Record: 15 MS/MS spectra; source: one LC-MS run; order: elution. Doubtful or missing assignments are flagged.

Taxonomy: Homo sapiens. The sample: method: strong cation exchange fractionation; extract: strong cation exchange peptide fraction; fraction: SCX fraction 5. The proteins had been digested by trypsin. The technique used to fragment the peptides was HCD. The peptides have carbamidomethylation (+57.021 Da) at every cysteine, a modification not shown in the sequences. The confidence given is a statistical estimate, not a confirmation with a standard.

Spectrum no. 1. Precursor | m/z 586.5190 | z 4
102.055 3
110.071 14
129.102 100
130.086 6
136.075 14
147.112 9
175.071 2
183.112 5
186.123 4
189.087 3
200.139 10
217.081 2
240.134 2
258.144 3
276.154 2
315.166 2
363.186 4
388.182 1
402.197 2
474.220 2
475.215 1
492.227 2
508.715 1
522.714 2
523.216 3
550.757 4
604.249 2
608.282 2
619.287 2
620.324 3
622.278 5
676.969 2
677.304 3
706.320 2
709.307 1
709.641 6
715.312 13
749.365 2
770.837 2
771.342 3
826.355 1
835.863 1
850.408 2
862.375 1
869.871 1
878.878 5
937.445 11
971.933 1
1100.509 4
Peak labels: y1 +K (147.112), y2 +E (276.154), y3 +S (363.186), y4 +E (492.227), y5 +K (620.324), y6 +E (749.365), y7 +T (850.408), y8 +S (937.445), y9 +Y (1100.509), y9^2 (550.757), y10^2 +H (619.287), y12^2 +SS (706.320), y13^2 +E (770.837), y15^2 +SE (878.878), y18^3 +SGK (676.969), y19^3 +D (715.312), b2 +AK (200.139), b3 +D (315.166), b4 +S (402.197), b12^2 (622.278), b16^2 (862.375), y1-H2O (129.102), y1-NH3 (130.086), y2-H2O (258.144), y4-H2O (474.220), y14-H2O^2 (826.355), y15-H2O^2 (869.871), b2-NH3 (183.112), internal-SS (175.071), internal-GK (186.123), internal-ST (189.087), internal-SE (217.081), internal-KDSG (388.182), imm(E) (102.055), imm(H) (110.071), imm(Y) (136.075), y18^3 M+1 (677.304), y13^2 M+1 (771.342)
Plausible peptides:
1) AKDSGKSEESSHYSTEKESEK 99%
Modified residues: none
Elemental formula: C95H151N27O42

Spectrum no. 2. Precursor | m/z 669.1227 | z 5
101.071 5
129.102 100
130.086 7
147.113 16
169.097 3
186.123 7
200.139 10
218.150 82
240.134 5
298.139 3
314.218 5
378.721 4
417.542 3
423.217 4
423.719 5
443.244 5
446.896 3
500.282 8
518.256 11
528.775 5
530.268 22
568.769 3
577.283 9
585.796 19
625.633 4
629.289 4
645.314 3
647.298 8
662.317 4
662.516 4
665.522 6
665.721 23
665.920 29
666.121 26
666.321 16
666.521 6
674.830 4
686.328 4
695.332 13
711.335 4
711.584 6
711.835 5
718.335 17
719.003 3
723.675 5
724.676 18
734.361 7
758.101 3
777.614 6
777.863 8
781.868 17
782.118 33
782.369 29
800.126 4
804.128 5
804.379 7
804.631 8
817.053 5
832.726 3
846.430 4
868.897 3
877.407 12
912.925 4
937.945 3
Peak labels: y1 +K (147.113), y2 +A (218.150), y6 (518.256), y7 +E (647.298), y8 +A (718.335), y9 +K (846.430), y9^2 (423.719), y14^2 (695.332), y16^3 +AK (530.268), y19^2 +NGD (937.945), y19^3 (625.633), y22^3 +PAE (724.676), b2 +KG (186.123), b3 +K (314.218), b5 +AD (500.282), b8^2 +AGK (378.721), b9^2 +E (443.244), b11^2 +GN (528.775), b12^2 +N (585.796), b13^3 +P (423.217), b14^3 +A (446.896), b15^2 +E (734.361), b18^2 +NGD (877.407), b19^2 +A (912.925), b22^3 +KTD (723.675), b25^3 +QAQ (832.726), y1-H2O (129.102), y1-NH3 (130.086), y2-H2O (200.139), y7-H2O (629.289), y14-H2O^2 (686.328), b2-NH3 (169.097), b12-NH3^2 (577.283), b18-NH3^2 (868.897), parent-H2O^5 (665.522), parent-NH3^5 (665.721), internal-PAE (298.139), imm(Q) (101.071), parent-NH3^5 M+1 (665.920), parent-NH3^5 M+2 (666.121), parent-NH3^5 M+3 (666.321)
Plausible peptides:
1) KGKADAGKEGNNPAENGDAKTDQAQKAEGAGDAK 99%
Modified residues: none
Elemental formula: C134H221N45O55

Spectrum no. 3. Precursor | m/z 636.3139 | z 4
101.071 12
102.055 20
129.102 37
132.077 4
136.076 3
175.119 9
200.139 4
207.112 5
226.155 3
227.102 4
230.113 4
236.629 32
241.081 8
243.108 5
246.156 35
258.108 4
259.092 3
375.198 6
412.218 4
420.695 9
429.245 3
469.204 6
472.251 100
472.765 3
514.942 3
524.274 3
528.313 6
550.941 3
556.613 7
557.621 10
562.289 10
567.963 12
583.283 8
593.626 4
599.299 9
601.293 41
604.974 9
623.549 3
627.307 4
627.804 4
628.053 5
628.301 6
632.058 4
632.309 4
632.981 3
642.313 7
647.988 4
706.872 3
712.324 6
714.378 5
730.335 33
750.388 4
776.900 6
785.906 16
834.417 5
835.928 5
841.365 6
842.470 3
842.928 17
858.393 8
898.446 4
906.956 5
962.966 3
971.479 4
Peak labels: y1 +R (175.119), y2 +A (246.156), y3 +E (375.198), y4 +P (472.251), y4^2 (236.629), y5 +E (601.293), y6 +E (730.335), y7 +Q (858.393), b2 +KA (200.139), b4 +TQ (429.245), b5 +V (528.313), b7 +GE (714.378), b8 +K (842.470), b13^2 (706.872), b14^2 +S (750.388), b15^2 +A (785.906), b15^3 (524.274), b16^2 +N (842.928), b16^3 (562.289), b17^2 +Q (906.956), b17^3 (604.974), b18^2 +E (971.479), b18^3 (647.988), y5-H2O (583.283), y6-H2O (712.324), y7-NH3 (841.365), y7-H2O^2 (420.695), b4-NH3 (412.218), b15-H2O^2 (776.900), b16-NH3^2 (834.417), b17-NH3^2 (898.446), b18-NH3^2 (962.966), parent-NH3^4 (632.058), internal-PK (226.155), internal-EP (227.102), internal-TQ (230.113), internal-EE-H2O (241.081), internal-NQ (243.108), internal-QE (258.108), internal-EE (259.092), imm(Q) (101.071), imm(E) (102.055), parent-NH3^4 M+1 (632.309)
Plausible peptides:
1) KATQVGEKTPKDESANQEEPEAR 99%
Modified residues: none
Elemental formula: C104H172N32O42

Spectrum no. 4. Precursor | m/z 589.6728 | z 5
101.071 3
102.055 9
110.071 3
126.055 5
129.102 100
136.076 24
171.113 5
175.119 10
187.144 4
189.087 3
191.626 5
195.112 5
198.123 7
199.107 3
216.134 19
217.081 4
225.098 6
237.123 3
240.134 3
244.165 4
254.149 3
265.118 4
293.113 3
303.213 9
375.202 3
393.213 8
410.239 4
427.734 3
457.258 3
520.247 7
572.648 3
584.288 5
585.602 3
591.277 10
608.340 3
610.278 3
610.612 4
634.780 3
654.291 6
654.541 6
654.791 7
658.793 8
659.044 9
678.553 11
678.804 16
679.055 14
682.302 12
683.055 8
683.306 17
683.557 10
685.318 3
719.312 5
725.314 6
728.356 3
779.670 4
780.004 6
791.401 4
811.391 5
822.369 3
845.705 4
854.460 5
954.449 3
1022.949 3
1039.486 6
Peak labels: y1 +R (175.119), y2 +K (303.213), y6 (811.391), y8 +PM (1039.486), y8^2 (520.247), y11^2 +KCK (728.356), y14^3 +EED (610.278), y16^2 +SE (1022.949), y16^3 (682.302), y17^3 +E (725.314), y18^3 +Y (779.670), y20^3 +PT (845.705), b2 +SK (216.134), b4 +PP (410.239), b5^2 +P (254.149), b6 +T (608.340), b2-H2O (198.123), b2-NH3 (199.107), b4-NH3 (393.213), b12-H2O^2 (678.804), internal-PPPTYE (685.318), imm(E) (102.055), imm(Y) (136.076), y14^3 M+1 (610.612), y18^3 M+1 (780.004)
Plausible peptides:
1) SKPPPTYESEEEDKCKPMSYEEKR 99%
Modified residues: only the fixed ones
Elemental formula: C125H194N32O46S2

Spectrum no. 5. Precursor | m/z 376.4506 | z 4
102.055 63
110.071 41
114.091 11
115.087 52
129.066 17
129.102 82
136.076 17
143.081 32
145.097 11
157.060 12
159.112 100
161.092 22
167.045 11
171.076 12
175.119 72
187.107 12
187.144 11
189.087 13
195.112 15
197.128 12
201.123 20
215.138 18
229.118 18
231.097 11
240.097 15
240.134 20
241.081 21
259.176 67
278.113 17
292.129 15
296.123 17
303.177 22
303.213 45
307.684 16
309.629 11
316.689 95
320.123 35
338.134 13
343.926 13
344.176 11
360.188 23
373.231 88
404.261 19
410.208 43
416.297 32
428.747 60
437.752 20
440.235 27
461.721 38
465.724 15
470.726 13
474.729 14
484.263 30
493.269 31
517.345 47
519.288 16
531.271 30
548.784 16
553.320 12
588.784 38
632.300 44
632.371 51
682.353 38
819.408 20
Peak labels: y1 +R (175.119), y2 +K (303.213), y3 +L (416.297), y4 +T (517.345), y4^2 (259.176), y5 +D (632.371), y5^2 (316.689), y6^2 +L (373.231), y7^2 +E (437.752), y5-H2O^2 (307.684), y7-H2O^2 (428.747), y8-NH3^2 (493.269), imm(E) (102.055)
Plausible peptides:
1) NEKEQELDTLKR 99%
Modified residues: none
Elemental formula: C62H107N19O24

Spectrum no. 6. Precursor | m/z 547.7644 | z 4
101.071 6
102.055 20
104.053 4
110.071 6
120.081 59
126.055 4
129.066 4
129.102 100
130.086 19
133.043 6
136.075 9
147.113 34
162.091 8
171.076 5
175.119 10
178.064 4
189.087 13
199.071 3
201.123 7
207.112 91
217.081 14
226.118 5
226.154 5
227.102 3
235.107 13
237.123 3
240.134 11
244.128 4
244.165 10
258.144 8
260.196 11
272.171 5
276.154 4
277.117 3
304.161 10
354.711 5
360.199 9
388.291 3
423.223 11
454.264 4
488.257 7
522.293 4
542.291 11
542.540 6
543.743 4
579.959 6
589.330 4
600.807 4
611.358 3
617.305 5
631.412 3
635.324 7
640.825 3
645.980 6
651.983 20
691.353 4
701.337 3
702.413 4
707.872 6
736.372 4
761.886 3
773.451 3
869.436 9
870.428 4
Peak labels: y1 +K (147.113), y2 +I (260.196), y3 +K (388.291), y5 +KD (631.412), y7^2 +FE (454.264), y10^2 +DEE (640.825), y12^2 +NK (761.886), y14^2 +SQ (869.436), y14^3 (579.959), y16^3 +SE (651.983), b2 +SF (235.107), y1-H2O (129.102), y1-NH3 (130.086), a2 (207.112), internal-SE-CO (189.087), internal-SE-H2O (199.071), internal-SE (217.081), internal-EK-H2O (240.134), internal-KD (244.128), internal-EK (258.144), internal-EF (277.117), imm(Q) (101.071), imm(E) (102.055), imm(F) (120.081)
Plausible peptides:
1) SFSESQNKDEEFEKDKIK 99%
Modified residues: none
Elemental formula: C94H146N24O36

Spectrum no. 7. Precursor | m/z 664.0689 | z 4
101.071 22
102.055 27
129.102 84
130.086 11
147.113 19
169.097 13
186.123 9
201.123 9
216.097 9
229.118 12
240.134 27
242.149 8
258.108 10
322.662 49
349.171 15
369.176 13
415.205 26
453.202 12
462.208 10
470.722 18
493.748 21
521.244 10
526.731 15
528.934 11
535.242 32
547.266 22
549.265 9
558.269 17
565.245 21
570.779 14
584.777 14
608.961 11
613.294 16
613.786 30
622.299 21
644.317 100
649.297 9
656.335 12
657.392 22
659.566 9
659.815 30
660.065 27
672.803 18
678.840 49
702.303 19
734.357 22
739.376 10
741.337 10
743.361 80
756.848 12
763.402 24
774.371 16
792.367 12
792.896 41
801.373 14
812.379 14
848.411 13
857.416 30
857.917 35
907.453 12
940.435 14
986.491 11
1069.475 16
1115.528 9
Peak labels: y1 +K (147.113), y3 +SD (349.171), y5 +SE (565.245), y6 +H (702.303), y7 +V (801.373), y9 +GK (986.491), y9^2 (493.748), y10 +E (1115.528), y10^2 (558.269), y11^2 +Q (622.299), y11^3 (415.205), y12^2 +L (678.840), y13^2 +E (743.361), y14^2 +V (792.896), y14^3 (528.934), y15^2 +E (857.416), b2 +[Gln->pyro-Glu]-QK (240.134), b3 +E (369.176), b6 +KED (741.337), b7 +A (812.379), b8 +Q (940.435), b8^2 (470.722), b9 +E (1069.475), b9^2 (535.242), b10^2 +V (584.777), b11^2 +E (649.297), y1-H2O (129.102), y1-NH3 (130.086), y10-H2O^2 (549.265), y11-H2O^2 (613.294), y11-NH3^2 (613.786), y13-H2O^2 (734.357), y15-H2O^2 (848.411), b8-NH3^2 (462.208), b9-NH3^2 (526.731), parent-H2O^4 (659.566), parent-NH3^4 (659.815), internal-GK (186.123), internal-EV-CO (201.123), internal-EV (229.118), internal-LQ (242.149), internal-QE (258.108), imm(Q) (101.071), imm(E) (102.055), parent-NH3^4 M+1 (660.065), y15^2 M+1 (857.917)
Plausible peptides:
1) [Gln->pyro-Glu]-QKEKEDAQEVELQEGKVHSESDK 99%
Modified residues: cyclisation to pyroglutamate on the N-terminus
Elemental formula: C110H177N31O45

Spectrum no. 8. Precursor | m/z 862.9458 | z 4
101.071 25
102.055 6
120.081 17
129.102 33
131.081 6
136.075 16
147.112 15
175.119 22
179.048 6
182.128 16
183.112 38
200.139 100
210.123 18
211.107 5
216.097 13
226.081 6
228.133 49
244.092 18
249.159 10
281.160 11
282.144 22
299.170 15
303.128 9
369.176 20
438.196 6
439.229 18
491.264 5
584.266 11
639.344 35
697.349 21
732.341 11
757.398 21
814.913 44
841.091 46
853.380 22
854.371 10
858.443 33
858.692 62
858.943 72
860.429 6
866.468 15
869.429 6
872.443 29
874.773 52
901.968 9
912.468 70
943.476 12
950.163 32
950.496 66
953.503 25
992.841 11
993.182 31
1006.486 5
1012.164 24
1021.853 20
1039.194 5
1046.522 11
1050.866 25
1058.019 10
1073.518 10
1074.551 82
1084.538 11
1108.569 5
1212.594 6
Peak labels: y1 +R (175.119), y14^2 (757.398), y15^2 +D (814.913), y23^2 (1212.594), y24^3 +P (841.091), y25^3 +T (874.773), y26^3 +L (912.468), y27^3 +L (950.163), y28^3 +Q (992.841), y29^3 +S (1021.853), y30^3 +S (1050.866), y31^3 +A (1074.551), b2 +QV (228.133), b3 +A (299.170), b2-H2O (210.123), b2-NH3 (211.107), b3-H2O (281.160), b3-NH3 (282.144), b4-NH3 (369.176), b6-NH3 (584.266), b7-NH3 (697.349), b18-H2O^2 (901.968), a1 (101.071), a2 (200.139), parent-H2O^4 (858.443), parent-NH3^4 (858.692), internal-SQ (216.097), internal-SSQ (303.128), imm(E) (102.055), parent-NH3^4 M+1 (858.943), y27^3 M+1 (950.496), y28^3 M+1 (993.182)
Plausible peptides:
1) QVASSQLLTPAERPGGLDDRSPPGSSETVELVR 90%
Modified residues: none
Elemental formula: C145H242N44O53

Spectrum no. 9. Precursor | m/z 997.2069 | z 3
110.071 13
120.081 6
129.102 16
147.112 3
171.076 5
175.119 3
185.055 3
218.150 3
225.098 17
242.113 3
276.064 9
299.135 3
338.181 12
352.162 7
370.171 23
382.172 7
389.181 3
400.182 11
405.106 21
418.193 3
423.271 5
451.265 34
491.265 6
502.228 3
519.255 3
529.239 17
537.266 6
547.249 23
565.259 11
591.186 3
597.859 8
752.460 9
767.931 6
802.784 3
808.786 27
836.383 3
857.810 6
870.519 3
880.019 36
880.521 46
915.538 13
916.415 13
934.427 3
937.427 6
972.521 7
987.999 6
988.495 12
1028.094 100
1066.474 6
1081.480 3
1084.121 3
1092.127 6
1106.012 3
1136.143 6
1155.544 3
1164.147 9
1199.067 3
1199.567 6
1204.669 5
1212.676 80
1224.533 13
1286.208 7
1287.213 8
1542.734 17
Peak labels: y1 +R (175.119), y8 (870.519), y11^2 +PAR (597.859), y14^2 +PVL (752.460), y17^2 +PAS (880.019), y18^2 +A (915.538), y20^2 +PQ (1028.094), y21^2 +Q (1092.127), y23^2 +GS (1164.147), y24^2 +P (1212.676), y25^2 +F (1286.208), b5 (418.193), b6 +F (565.259), b10 (934.427), b2-H2O (171.076), b3-H2O (242.113), b4-H2O (299.135), b5-H2O (400.182), b6-H2O (547.249), b10-H2O (916.415), a6 (537.266), internal-PGSQ (370.171), internal-FPGS (389.181), imm(F) (120.081), y17^2 M+1 (880.521)
Plausible peptides:
1) TSAGTFPGSQPQAPASPVLPARPPPPPLPR with an M+1 precursor 90%
Modified residues: none
Elemental formula: C136H214N38O38

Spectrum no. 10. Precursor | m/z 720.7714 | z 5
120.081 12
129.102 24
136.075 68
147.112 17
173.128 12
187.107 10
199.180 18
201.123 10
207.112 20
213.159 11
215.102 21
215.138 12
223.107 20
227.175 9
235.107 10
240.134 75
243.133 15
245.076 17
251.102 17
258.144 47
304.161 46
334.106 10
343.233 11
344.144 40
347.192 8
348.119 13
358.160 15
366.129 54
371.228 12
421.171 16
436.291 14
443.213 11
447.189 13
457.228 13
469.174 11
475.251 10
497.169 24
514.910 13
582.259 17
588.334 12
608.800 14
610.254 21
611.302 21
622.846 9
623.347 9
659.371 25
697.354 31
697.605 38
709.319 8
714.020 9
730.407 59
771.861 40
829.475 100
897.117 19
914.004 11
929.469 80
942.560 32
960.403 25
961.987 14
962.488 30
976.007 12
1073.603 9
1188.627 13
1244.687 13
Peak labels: y2 +ER (304.161), y7 (960.403), y9^2 +KK (608.800), y12^2 +PND (771.861), y12^3 (514.910), y22^3 (897.117), y23^3 +P (929.469), y24^3 +V (962.488), b3 +GSL (258.144), b4 +L (371.228), b3-H2O (240.134), a4 (343.233), internal-EDV (344.144), internal-LED (358.160), internal-PPIK (436.291), internal-EDVV (443.213), internal-LEDV (457.228)
Plausible peptides:
1) GSLLEDVVPPIKPPKEIEDPNDKKPEEWDER with an M+1 precursor 90%
Modified residues: none
Elemental formula: C160H252N40O54

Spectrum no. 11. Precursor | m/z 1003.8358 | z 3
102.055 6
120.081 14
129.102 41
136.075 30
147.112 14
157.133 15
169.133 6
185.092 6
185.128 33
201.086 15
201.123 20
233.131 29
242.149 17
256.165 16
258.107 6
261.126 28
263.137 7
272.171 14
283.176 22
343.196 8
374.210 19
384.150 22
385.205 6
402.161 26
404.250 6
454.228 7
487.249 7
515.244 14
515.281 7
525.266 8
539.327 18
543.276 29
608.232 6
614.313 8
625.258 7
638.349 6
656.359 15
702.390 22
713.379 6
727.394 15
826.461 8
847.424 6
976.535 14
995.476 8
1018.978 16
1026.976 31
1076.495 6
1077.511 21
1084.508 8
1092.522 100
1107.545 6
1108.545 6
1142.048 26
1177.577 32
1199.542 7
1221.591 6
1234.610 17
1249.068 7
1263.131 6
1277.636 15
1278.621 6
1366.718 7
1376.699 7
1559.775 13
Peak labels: y1 +K (147.112), y9 (1107.545), y10 +N (1221.591), y14 (1559.775), y19^2 (1092.522), y20^2 +V (1142.048), y21^2 +A (1177.577), b2 +AL (185.128), b3 +A (256.165), b4 +E (385.205), b6 +TG (543.276), b7 +I (656.359), b8 +A (727.394), b9 +V (826.461), y1-H2O (129.102), y4-H2O (515.244), b6-H2O (525.266), b7-H2O (638.349), a2 (157.133), a6 (515.281), internal-PS (185.092), internal-AE (201.086), internal-GIA (242.149), internal-EQ (258.107), internal-TGIA (343.196), internal-PSYYN (625.258), imm(E) (102.055), imm(F) (120.081), imm(Y) (136.075), y9 M+1 (1108.545)
Plausible peptides:
1) ALAETGIAVPSYYNPAAVNPMKFAEQEK 90%
Modified residues: none
Elemental formula: C136H209N33O42S

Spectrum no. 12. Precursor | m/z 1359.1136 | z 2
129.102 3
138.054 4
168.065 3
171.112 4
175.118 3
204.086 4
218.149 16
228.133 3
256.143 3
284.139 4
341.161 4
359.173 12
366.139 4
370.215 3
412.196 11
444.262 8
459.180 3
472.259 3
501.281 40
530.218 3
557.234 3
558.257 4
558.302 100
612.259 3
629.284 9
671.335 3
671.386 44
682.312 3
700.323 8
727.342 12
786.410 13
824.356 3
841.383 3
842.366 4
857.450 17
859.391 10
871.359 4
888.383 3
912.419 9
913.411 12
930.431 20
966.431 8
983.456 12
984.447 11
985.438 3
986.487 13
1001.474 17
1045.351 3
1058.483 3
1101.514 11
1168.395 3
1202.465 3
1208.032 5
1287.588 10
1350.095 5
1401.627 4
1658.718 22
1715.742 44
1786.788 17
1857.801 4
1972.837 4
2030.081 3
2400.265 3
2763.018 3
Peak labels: y2 +AK (218.149), y4 +PW (501.281), y5 +G (558.302), y6 +I (671.386), y7 +D (786.410), y8 +A (857.450), y9 +E (986.487), y10 +D (1101.514), y11 +W (1287.588), y12 +N (1401.627), y14 +PC (1658.718), y15 +G (1715.742), y16 +A (1786.788), y17 +A (1857.801), y23^2 (1208.032), b4 (359.173), b5 +L (472.259), b9 (859.391), b10 +A (930.431), b11 +A (1001.474), b12 +G (1058.483), y1-H2O (129.102), b3-H2O (284.139), b4-H2O (341.161), b8-H2O (727.342), b9-H2O (841.383), b9-NH3 (842.366), b10-H2O (912.419), b10-NH3 (913.411), b11-H2O (983.456), b11-NH3 (984.447), a5 (444.262), parent-NH3^2 (1350.095), internal-GI (171.112), internal-GIG (228.133), internal-GPWA (412.196)
Plausible peptides:
1) MGIGLGSENAAGPCNWDEADIGPWAK with an M+1 precursor 90%
Modified residues: only the fixed ones
Elemental formula: C117H174N32O39S2

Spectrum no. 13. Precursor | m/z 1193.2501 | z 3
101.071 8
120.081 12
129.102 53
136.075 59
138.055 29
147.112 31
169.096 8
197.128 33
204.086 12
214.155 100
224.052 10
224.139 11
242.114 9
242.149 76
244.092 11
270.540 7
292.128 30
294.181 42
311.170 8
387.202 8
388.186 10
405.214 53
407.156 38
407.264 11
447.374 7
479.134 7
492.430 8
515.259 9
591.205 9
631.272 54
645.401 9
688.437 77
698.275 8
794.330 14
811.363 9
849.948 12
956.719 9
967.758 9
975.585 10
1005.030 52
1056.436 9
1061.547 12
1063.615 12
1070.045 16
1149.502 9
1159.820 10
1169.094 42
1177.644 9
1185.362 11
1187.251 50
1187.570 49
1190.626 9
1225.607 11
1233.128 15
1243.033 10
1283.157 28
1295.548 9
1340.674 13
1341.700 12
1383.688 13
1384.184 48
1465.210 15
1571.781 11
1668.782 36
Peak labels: y1 +K (147.112), y2 +F (294.181), y3 +L (407.264), y6 +PAL (688.437), y9 +SSL (975.585), y11 +DS (1177.644), y15^2 (849.948), y18^2 +PNV (1005.030), y21^2 +AQE (1169.094), y22^2 +Q (1233.128), y25^2 +SDV (1383.688), y26^2 +Y (1465.210), b2 +QL (242.149), b3 +Y (405.214), b6 +QDY (811.363), y1-H2O (129.102), b2-H2O (224.139), b3-H2O (387.202), b3-NH3 (388.186), b4-H2O (515.259), b5-NH3 (631.272), b6-NH3 (794.330), a1 (101.071), a2 (214.155), internal-PA (169.096), internal-QD (244.092), internal-YQ (292.128), internal-PNV (311.170), internal-YQD (407.156), imm(F) (120.081), imm(Y) (136.075), y25^2 M+1 (1384.184)
Plausible peptides:
1) QLYQDYSDVQAQEPNVKETYDSSSLPALLFK with an M+1 precursor 80%
2) QLYQDYSDVQ[Deamidated]AQEPNVKETYDSSSLPALLFK 10%

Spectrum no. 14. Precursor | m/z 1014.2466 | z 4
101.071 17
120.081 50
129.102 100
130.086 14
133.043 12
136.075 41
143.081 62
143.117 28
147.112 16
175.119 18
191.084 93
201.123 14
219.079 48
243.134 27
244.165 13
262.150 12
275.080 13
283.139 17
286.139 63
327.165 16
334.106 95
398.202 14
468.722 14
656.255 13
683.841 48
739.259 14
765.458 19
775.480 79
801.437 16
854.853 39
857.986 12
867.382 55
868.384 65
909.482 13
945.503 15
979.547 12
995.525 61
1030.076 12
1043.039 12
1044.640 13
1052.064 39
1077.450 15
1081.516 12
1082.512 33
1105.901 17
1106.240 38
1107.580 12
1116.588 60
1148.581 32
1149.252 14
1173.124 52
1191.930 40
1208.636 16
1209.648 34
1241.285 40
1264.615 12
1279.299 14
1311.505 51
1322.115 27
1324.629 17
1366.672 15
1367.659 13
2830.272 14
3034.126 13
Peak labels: y1 +K (147.112), y6 (775.480), y9 +GIV (1044.640), y13^2 (765.458), y17^2 (995.525), y18^2 +L (1052.064), y19^2 +E (1116.588), y20^2 +L (1173.124), y21^2 +A (1208.636), y30^3 (1148.581), b2 +SM (219.079), b3 +D (334.106), b6 +FEE (739.259), b11 (1311.505), b11^2 (656.255), b15^2 (854.853), y1-H2O (129.102), y1-NH3 (130.086), y19-H2O^2 (1107.580), a2 (191.084), internal-LE (243.134), internal-DGI (286.139), internal-PTQ (327.165), internal-PTQA (398.202), imm(Q) (101.071), imm(F) (120.081), imm(Y) (136.075)
Plausible peptides:
1) SMDFEEAERSEPTQALELTEDDIKEDGIVPLRYVK with an M+1 precursor 90%
Modified residues: none
Elemental formula: C175H278N44O64S

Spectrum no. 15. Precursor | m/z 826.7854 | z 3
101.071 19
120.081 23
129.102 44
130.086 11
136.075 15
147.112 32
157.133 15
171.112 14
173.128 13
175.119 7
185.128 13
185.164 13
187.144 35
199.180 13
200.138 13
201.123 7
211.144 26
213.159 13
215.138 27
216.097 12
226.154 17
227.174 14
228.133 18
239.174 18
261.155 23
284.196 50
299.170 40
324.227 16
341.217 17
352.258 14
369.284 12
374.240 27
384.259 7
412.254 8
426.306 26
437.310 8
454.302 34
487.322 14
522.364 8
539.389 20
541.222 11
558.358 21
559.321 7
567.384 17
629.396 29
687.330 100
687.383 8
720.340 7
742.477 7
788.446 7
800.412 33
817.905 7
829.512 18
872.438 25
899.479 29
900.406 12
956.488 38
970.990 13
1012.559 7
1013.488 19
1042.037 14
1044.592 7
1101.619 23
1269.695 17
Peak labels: y1 +K (147.112), y6 (687.330), y7 +L (800.412), y8 +V (899.479), y9 +I (1012.559), y15^2 (872.438), y17^2 +PA (956.488), b2 +LG (171.112), b3 +L (284.196), b5 +LG (454.302), b6 +L (567.384), y1-H2O (129.102), y1-NH3 (130.086), a5 (426.306), a6 (539.389), internal-GLLG (341.217), internal-PENAE (541.222), imm(F) (120.081)
Plausible peptides:
1) LGLLGLPAPKN[Deamidated]DFEIVLPENAEK 90%
Modified residues: deamidation on N11
Elemental formula: C114H184N26O35